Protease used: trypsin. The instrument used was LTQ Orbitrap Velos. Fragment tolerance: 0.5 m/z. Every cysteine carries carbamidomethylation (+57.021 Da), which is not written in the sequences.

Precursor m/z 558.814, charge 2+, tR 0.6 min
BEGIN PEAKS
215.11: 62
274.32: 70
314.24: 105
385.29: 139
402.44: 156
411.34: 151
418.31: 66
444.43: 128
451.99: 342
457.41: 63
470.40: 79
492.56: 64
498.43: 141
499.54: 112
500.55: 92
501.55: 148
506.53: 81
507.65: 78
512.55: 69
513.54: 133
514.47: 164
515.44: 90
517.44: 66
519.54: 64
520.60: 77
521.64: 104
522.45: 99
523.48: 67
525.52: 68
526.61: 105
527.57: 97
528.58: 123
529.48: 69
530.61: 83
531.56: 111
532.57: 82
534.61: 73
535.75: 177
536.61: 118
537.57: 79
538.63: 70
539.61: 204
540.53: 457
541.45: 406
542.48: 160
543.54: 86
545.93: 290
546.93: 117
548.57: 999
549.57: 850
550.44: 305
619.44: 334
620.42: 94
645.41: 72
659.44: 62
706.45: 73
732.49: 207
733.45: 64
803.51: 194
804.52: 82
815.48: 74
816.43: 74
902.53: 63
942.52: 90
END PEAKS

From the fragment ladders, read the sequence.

The precursor, m/z 558.814 with charge state 2+, has neutral mass 1115.613 Da.

Take water plus a proton (19.018) as the start and read the y series from the C-terminus:
y2 274.32: +255.30 = a mass that would fit R + V
y3 411.34: +137.02 = H
y4 548.57: +137.23 = H
y5 619.44: +70.87 = A
y6 732.49: +113.05 = L/I
y7 803.51: +71.02 = A
y8 902.53: +99.02 = V
From the last y ion up to MH+: 214.09 = a mass that would fit D + V, or L/I + T

b ladder, starting at 1.007 for a proton, read from the N-terminus:
b2 215.11: +214.10 = a mass that would fit D + V, or L/I + T
b3 314.24: +99.13 = V
b4 385.29: +71.05 = A
b5 498.43: +113.14 = L/I
b7 706.45: +208.02 = a mass that would fit A + H
b9 942.52: +236.07 = a mass that would fit H + V
Taking water and the last b ion from MH+ leaves 156.09 = R

From b 942.52, y 274.32 and the neutral mass: 99.21 = V

Sequence with mass gaps: [214.10]VALAHHVR. L is written for L/I.

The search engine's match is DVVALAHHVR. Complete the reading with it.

214.10 Da is DV, whose residues add up to 214.095.
Peptide mass: 1115.620 Da (calculated).

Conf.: 99%
Fragment matches: 548.57: y4 | 451.99: y8++ | 619.44: y5 | 732.49: y6 | 803.51: y7 | 402.44: y7++ | 411.34: y3 | 501.55: y9++ | 498.43: b5 | 385.29: b4 | 314.24: b3 | 620.42: y5 13C | 942.52: b9 | 804.52: y7 13C | 470.40: a5 | 706.45: b7 | 274.32: y2 | 733.45: y6 13C | 902.53: y8 | 215.11: b2